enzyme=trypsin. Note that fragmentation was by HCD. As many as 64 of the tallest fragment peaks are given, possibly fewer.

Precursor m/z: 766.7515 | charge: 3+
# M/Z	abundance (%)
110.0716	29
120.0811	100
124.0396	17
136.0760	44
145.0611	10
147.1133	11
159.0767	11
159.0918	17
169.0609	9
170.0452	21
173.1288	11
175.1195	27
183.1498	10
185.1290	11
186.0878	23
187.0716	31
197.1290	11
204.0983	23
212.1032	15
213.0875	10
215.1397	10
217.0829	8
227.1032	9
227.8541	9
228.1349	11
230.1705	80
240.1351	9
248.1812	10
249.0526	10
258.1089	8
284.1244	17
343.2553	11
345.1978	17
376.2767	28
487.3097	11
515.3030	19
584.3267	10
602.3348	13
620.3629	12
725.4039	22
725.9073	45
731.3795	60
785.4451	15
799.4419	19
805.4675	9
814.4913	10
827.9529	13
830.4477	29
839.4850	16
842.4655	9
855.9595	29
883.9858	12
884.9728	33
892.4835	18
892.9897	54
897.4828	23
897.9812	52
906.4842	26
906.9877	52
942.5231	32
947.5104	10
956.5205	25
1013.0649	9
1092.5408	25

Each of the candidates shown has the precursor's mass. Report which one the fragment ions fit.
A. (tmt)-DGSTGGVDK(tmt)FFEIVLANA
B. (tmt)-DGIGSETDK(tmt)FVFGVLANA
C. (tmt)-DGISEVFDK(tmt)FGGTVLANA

C ((tmt)-DGISEVFDK(tmt)FGGTVLANA). A count of matched b and y ions gives 3 for A, 5 for B and 11 for C.

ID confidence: near certain, 99%
What each peak is: {"y2": 204.0983, "y15^2": 892.4835, "b1": 345.1978, "b3": 515.3030, "b4": 602.3348, "b5": 731.3795, "b6": 830.4477, "b8": 1092.5408, "b9^2": 725.4039, "b12^2": 855.9595, "b13^2": 906.4842, "y2-H2O": 186.0878, "y2-NH3": 187.0716, "y3-NH3": 258.1089, "b4-H2O": 584.3267, "b13-H2O^2": 897.4828, "b14-NH3^2": 947.5104, "a3": 487.3097, "internal GT": 159.0767, "internal LA": 185.1290, "internal SE": 217.0829, "internal FDK(tmt)": 620.3629, "immonium F": 120.0811, "intact tag": 230.1705, "b13^2 M+1": 906.9877}